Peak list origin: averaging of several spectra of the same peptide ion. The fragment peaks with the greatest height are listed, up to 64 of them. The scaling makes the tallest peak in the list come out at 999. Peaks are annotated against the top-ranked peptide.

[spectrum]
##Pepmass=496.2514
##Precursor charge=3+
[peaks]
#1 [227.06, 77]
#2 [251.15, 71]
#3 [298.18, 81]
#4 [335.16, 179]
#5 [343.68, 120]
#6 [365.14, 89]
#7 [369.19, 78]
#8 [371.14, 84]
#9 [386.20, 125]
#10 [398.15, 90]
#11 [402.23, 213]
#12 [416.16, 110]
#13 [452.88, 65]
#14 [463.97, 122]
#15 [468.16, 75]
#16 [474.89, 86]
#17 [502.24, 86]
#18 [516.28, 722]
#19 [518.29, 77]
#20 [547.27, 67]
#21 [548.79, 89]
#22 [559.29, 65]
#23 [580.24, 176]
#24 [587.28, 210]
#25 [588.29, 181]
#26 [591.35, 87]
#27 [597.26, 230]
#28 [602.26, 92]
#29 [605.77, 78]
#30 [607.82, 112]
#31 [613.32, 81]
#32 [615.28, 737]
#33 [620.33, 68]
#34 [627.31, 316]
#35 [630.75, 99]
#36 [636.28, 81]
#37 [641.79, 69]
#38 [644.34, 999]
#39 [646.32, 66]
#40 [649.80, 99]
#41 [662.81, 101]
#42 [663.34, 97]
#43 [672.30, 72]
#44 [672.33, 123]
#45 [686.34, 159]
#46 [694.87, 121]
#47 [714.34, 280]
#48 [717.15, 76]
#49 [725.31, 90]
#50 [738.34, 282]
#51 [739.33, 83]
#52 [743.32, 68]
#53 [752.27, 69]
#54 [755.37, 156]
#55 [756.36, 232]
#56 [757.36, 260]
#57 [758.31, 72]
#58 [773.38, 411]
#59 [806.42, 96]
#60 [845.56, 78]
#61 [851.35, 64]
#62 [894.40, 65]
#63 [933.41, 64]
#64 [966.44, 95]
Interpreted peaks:
y4 516.28
y5 +Q 644.34
y6 +E 773.38
b2 +LH 251.15
b5 +YSN 615.28
b6 +V 714.34
y5-NH3 627.31
y6-H2O 755.37
b5-H2O 597.26
a5 587.28
a6 686.34
internal-YSN 365.14
Leading candidate: LHYSNVEQNNLR
Chance of being right: 0.99
Explained intensity: 45%; Cleavages seen: 5 of 11; Residues whose order the peaks leave open: L1-H2, Y3-N5, N9-R12

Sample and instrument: Biological source: Zea mays. How were the ions fragmented? By CID.